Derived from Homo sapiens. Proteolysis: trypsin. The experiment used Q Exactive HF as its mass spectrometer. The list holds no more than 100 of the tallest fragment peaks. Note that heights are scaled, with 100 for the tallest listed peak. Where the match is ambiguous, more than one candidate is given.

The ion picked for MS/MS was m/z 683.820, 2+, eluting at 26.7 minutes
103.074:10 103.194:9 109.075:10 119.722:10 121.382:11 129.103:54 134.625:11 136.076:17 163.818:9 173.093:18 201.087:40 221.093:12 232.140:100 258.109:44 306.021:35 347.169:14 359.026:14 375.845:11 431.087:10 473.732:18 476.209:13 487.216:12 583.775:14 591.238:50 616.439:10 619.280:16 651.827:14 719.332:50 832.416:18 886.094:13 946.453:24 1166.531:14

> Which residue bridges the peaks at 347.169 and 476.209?
The spacing of 129.040 matches glutamate (E), whose residue mass is 129.043.

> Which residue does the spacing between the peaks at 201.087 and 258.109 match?
Observed 57.022, residue mass 57.021, matched to glycine (G).

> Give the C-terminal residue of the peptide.
Arginine (R).

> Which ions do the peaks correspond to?
136.076  imm Y
173.093  a2
201.087  b2
221.093  internal GY
232.140  y2
258.109  b3
347.169  y3
473.732  y8 2+
476.209  y4
583.775  y10 2+
591.238  y5
719.332  y6
832.416  y7
946.453  y8
1166.531  y10

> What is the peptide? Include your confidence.
AEGYNLKDEDGR
Match confidence: 0.90
Other candidates: none close

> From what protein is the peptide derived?
Serine/threonine-protein phosphatase 2A 55 kDa regulatory subunit B delta isoform (PPP2R2D, Q66LE6), residues 137 to 148.

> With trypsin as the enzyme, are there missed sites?
The sequence shows 1: after K7.

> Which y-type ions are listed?
y2, y3, y4, y5, y6, y7, y8 and y10.